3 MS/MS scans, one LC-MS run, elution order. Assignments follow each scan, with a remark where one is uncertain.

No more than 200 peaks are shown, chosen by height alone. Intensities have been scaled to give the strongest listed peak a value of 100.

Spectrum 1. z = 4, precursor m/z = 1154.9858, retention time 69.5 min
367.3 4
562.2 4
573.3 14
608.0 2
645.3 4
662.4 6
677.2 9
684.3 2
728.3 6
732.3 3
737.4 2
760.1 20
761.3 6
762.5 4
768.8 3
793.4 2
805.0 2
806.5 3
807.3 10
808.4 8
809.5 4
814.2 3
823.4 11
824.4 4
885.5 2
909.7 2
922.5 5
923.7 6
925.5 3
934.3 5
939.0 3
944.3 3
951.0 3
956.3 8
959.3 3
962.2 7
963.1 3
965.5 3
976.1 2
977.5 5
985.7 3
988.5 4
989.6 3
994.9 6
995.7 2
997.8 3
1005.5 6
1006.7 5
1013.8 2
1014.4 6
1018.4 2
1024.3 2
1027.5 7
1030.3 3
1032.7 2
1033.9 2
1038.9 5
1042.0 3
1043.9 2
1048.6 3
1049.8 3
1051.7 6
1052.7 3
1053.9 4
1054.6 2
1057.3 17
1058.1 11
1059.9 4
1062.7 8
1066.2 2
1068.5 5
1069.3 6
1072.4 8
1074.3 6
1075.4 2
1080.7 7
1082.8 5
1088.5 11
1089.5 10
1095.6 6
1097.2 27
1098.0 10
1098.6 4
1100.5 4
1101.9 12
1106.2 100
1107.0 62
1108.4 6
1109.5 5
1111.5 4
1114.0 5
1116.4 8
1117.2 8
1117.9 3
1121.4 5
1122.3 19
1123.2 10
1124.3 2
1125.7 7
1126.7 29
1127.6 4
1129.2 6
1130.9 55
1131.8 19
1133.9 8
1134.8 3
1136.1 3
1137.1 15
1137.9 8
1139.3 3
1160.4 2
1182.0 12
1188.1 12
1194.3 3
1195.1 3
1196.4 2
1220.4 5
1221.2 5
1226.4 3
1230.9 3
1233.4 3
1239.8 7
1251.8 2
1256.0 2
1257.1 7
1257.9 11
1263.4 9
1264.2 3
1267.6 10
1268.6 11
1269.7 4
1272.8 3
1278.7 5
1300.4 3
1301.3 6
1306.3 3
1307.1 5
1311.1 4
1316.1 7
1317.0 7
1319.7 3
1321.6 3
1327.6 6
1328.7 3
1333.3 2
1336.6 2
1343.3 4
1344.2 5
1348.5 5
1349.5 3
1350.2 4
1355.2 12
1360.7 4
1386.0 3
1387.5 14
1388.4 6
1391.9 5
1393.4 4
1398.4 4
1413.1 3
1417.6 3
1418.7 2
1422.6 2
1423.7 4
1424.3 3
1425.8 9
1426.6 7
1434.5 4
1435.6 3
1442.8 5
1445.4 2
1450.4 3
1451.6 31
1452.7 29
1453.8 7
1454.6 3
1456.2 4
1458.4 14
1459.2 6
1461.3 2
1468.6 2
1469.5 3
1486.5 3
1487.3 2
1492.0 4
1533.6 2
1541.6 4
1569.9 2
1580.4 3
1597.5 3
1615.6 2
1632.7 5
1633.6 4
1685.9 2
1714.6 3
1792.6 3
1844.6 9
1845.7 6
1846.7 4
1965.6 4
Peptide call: no confident match

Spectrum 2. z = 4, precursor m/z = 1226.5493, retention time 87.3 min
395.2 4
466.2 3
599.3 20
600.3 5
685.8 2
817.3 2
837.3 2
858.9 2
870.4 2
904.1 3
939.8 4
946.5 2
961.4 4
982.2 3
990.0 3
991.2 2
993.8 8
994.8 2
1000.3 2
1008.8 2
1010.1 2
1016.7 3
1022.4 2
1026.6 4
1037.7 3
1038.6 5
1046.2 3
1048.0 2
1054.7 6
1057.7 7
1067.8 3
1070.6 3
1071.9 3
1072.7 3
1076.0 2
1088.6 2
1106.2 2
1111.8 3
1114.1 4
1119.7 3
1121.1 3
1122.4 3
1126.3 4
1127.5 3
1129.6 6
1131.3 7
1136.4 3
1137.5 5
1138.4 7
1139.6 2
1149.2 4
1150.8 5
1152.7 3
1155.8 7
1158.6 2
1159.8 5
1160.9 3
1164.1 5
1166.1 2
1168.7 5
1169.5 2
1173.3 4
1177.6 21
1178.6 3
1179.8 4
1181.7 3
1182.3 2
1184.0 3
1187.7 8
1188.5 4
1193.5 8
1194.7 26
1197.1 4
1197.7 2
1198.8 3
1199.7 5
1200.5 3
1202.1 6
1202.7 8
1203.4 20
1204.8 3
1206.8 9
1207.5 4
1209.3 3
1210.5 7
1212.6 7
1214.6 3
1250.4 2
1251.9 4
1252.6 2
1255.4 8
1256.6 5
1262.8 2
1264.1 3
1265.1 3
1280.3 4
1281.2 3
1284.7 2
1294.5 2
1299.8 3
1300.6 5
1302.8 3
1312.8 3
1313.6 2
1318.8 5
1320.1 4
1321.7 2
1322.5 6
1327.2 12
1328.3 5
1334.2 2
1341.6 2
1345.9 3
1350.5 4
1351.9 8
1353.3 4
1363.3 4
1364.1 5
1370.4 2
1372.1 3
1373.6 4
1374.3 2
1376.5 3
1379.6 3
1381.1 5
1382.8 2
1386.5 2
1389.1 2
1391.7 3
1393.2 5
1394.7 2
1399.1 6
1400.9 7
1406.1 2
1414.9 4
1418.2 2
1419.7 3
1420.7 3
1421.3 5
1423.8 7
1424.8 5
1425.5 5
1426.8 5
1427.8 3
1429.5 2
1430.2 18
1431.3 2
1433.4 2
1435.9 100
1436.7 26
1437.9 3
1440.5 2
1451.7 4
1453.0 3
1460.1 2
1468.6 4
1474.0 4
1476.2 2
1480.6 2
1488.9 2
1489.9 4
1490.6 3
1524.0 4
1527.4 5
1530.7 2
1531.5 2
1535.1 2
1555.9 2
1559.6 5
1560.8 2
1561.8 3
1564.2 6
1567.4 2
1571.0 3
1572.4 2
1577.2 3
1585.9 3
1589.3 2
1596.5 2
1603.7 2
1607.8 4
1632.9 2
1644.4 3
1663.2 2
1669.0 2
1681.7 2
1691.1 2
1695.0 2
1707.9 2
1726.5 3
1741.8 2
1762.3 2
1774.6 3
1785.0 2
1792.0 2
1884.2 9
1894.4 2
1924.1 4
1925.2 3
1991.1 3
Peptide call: unidentified

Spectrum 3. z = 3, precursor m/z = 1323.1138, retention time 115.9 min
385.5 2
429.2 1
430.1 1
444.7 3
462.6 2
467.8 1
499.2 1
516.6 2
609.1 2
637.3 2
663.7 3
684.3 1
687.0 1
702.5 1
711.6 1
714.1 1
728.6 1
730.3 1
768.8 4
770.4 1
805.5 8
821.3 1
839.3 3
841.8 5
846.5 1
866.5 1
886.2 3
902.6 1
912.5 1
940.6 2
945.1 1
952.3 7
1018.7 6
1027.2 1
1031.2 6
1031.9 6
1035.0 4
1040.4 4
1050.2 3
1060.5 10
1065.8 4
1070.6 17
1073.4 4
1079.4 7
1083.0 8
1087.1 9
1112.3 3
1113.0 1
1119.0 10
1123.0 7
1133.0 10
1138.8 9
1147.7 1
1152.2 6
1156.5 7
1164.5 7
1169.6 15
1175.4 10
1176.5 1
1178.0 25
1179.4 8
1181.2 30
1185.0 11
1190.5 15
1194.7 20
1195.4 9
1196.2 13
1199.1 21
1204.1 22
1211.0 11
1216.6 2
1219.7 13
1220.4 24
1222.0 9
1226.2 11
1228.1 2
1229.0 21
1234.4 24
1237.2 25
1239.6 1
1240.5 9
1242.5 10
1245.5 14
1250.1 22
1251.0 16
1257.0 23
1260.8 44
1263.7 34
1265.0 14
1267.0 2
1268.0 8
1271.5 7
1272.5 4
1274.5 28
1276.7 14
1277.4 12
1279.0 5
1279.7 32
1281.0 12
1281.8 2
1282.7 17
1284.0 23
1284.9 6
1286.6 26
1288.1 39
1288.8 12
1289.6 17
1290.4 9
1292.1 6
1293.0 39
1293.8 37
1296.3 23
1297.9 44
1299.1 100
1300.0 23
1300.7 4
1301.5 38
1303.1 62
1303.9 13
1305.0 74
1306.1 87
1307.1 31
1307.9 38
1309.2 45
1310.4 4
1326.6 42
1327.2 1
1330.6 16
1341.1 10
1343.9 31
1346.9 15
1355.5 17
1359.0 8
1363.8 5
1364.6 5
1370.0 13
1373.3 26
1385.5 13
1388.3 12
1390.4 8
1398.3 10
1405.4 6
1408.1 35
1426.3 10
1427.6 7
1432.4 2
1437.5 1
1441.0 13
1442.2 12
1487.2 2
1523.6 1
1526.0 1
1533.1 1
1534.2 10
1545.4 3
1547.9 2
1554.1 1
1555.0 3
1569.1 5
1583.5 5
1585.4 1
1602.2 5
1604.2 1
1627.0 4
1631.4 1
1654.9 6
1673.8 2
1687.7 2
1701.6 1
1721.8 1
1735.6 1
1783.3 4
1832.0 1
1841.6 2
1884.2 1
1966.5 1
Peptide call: unassigned

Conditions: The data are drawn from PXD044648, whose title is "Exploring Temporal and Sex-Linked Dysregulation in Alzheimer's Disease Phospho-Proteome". Taxon: Mus musculus. Experimental condition: material: hippocampus; time: 9 months of age; extract: TiO2-enriched phosphopeptides. Digested with trypsin. Acquired on LTQ Orbitrap Elite with CID. Fragments were measured at unit resolution, so match them within 0.5 m/z.